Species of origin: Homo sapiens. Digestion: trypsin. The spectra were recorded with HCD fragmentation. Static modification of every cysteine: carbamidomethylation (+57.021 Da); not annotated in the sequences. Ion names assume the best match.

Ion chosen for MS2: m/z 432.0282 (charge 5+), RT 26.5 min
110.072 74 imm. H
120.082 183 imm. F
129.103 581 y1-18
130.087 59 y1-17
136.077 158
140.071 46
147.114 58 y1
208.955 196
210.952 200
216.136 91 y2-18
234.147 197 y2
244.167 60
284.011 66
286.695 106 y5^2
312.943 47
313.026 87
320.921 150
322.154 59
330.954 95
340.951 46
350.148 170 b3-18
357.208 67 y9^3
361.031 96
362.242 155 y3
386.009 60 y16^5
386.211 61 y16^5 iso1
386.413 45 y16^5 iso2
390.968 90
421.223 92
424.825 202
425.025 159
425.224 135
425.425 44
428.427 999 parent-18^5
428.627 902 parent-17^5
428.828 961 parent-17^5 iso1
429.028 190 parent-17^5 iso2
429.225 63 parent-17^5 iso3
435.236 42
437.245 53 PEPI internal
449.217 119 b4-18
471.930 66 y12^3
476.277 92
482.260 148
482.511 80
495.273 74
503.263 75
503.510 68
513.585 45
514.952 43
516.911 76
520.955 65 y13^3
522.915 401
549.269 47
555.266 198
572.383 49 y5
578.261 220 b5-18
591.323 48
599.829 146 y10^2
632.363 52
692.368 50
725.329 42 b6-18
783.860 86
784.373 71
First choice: ETHVEFSKEDRPEPIKSK
Match probability: 90%
Modifications: none | Calculated mass: 2155.0909 Da | Error: +6.3 ppm | Bond coverage: 9 of 17 | Organism: Homo sapiens | Neutral mass: 2155.105 Da | Order not shown by the fragments: E1-T2, H3-E5, S7-K8, D10-E13, P14-I15